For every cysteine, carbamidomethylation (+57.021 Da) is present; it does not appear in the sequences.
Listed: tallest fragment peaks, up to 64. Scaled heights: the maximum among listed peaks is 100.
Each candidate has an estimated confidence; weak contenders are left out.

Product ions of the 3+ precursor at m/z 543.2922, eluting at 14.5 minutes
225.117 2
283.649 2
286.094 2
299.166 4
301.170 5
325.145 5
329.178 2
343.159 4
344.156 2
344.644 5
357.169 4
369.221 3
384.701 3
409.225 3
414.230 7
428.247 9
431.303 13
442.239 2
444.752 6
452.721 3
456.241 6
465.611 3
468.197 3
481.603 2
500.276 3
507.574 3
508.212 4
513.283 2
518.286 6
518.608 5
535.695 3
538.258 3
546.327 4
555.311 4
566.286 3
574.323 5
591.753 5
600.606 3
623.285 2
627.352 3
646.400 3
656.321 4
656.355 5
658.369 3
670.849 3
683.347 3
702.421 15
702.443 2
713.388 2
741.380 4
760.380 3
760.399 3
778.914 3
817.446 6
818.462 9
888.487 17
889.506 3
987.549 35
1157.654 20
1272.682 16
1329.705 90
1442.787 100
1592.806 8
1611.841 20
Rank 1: GQLGDAVVADGVDKRK
Est. probability: 99%
Lower-ranked matches: none found
Modified residues: none | Chemical formula: C68H118N22O24 | Calculated monoisotopic mass: 1626.8689 Da | Intensity explained: 65% | Backbone bonds with an ion: 11 of 15 | Measured neutral mass: 1626.855 Da | Order not shown by the fragments: G1-Q2, A6-V7, G11-V12, K14-R15
Peaks accounted for: 1442.787 (y_14), 1329.705 (y_13), 987.549 (y_9), 1157.654 (y_11), 888.487 (y_8), 1272.682 (y_12), 702.421 (y_6), 431.303 (y_3), 817.446 (y_7), 444.752 (y_8(2+)), 656.355 (y_13-H2O(2+)), 299.166 (b_3), 741.380 (b_15(2+)), 343.159 (internal GDAV), 546.327 (y_4), 409.225 (y_7(2+)), 481.603 (y_14(3+)), 713.388 (y_14-NH3(2+))

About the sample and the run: enzyme=trypsin.